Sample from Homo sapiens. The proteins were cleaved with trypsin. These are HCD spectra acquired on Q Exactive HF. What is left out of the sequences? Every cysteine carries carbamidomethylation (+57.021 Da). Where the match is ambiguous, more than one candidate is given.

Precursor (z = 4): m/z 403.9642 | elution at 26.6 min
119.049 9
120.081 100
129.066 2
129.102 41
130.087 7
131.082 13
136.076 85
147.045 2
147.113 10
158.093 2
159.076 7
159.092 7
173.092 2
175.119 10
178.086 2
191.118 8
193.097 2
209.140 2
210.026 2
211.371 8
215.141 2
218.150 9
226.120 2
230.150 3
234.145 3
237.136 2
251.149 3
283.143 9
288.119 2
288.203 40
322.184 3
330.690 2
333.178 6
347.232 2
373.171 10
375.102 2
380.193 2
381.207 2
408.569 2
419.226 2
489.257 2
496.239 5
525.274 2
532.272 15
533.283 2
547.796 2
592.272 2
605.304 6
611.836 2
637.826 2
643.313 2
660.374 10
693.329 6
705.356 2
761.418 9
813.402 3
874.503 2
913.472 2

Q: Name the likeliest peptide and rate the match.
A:
- FAGDKGYLTKEDLR: high, 99%

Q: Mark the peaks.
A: 175.119: y1, 288.203: y2, 532.272: y4, 660.374: y5, 330.690: y5++, 761.418: y6, 381.207: y6++, 874.503: y7, 547.796: y9++, 611.836: y10++, 489.257: y13+++, 158.093: y1-NH3, 191.118: a2, 129.066: int AG, 215.141: int LT, 230.150: int TK, 373.171: int KED, 120.081: F immonium, 136.076: Y immonium

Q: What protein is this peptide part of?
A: Protein S100-A10 (S100A10, P60903), residues 19 to 32.